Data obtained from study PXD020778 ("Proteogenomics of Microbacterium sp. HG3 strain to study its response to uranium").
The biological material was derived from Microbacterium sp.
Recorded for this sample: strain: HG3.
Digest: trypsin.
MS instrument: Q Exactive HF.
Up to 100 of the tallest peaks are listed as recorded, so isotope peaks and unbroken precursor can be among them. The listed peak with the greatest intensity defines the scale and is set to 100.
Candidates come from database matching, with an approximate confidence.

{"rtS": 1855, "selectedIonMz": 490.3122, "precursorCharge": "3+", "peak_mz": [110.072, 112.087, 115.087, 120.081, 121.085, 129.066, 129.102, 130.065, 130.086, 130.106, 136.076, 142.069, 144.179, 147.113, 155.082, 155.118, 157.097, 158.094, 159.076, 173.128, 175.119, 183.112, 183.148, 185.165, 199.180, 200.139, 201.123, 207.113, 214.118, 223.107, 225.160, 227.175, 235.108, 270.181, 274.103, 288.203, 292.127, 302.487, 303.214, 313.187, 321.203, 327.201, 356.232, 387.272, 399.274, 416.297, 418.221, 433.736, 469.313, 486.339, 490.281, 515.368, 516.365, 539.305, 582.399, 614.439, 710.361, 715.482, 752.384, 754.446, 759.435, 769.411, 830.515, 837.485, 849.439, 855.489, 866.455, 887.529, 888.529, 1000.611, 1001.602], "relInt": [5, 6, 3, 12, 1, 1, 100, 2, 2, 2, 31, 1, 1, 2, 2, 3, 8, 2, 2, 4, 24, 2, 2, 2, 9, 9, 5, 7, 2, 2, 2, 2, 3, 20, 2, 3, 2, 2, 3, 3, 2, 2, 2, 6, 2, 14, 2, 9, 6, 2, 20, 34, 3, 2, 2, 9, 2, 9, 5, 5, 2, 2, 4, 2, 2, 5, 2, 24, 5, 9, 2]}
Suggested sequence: AKGVLIGDTVVLRK (firm, 99%)
Molecular formula: C66H121N19O18 | Theoretical neutral mass: 1467.9137 Da | Cleavages seen: 11 of 13 | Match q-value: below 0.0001 | Observed mass: 1467.915 Da | Order not fixed by the main ion series: A1-K2, G3-V4
Ions assigned: imm(R-NH3) = 112.09 | y1-H2O = 129.10 | y1-NH3 = 130.09 | y1-H2O iso1 = 130.11 | y1 = 147.11 | b2-NH3 = 183.11 | b2 = 200.14 | internal GVL = 270.18 | internal GDT = 274.10 | y2 = 303.21 | b4 = 356.23 | y3-NH3 = 399.27 | y3 = 416.30 | b5 = 469.31 | y4 = 515.37 | b6 = 582.40 | y5 = 614.44 | y6 = 715.48 | b8 = 754.45 | y7 = 830.52 | b9-H2O = 837.49 | b9 = 855.49 | y8 = 887.53 | y8 iso1 = 888.53 | y9 = 1000.61